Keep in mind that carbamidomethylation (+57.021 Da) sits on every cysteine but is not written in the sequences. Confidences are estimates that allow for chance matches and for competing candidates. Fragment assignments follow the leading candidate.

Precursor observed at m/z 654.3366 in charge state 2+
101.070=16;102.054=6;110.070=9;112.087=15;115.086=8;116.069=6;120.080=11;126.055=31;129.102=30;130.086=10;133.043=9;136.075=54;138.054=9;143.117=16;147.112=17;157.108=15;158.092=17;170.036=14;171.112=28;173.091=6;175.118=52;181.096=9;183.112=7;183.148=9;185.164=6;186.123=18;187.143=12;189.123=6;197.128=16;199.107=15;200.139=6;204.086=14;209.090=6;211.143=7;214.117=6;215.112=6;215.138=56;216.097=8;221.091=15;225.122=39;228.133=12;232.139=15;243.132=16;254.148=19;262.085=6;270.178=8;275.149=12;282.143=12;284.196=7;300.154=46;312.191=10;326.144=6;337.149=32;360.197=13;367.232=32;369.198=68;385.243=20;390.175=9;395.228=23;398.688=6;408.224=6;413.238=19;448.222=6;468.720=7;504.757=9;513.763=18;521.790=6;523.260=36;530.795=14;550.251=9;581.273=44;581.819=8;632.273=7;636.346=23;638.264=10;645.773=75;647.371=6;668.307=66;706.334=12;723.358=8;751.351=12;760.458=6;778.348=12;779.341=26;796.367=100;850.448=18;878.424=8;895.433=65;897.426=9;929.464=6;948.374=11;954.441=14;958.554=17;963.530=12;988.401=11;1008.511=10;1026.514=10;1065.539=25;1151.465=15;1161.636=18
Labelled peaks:
ion	m/z
y1 +R	175.118
y3 +GH	369.198
y5 +PD	581.273
y6 +S	668.307
y7 +Q	796.367
y7++	398.688
y8 +V	895.433
y8++	448.222
y9 +L	1008.511
y9++	504.757
y10 +G	1065.539
b2 +EL	243.132
b3 +G	300.154
b4 +L	413.238
y1-H2O	157.108
y1-NH3	158.092
y6-NH3++	326.144
y7-H2O	778.348
y7-NH3	779.341
y7-NH3++	390.175
b2-H2O	225.122
b3-H2O	282.143
b4-H2O	395.228
a1	102.054
a2	215.138
a4	385.243
internal-LG-CO	143.117
internal-LG	171.112
internal-VQ-CO	200.139
internal-QS	216.097
internal-VQ	228.133
internal-GLV	270.178
internal-LGL	284.196
immonium Q	101.070
immonium H	110.070
immonium R-NH3	112.087
Match: ELGLVQSPDGHR
Assignment confidence: 99%
Other contenders: none
PTMs: none
Formula: C55H90N18O19
Precursor mass error: -3.3 ppm
Cleavages seen: 8 of 11
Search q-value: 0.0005
Protein match: BPI fold-containing family A member 1 (BPIFA1, Q9NP55)
Precursor neutral mass: 1306.659 Da
Stretches of unproven order: E1-L2, P8-D9, G10-H11

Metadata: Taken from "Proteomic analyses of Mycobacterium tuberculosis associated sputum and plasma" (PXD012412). Species in the dataset: Mycobacterium tuberculosis and Homo sapiens. Experimental condition: extract: FASP tryptic digest. The proteins were cleaved with trypsin. Instrument: Q Exactive, HCD.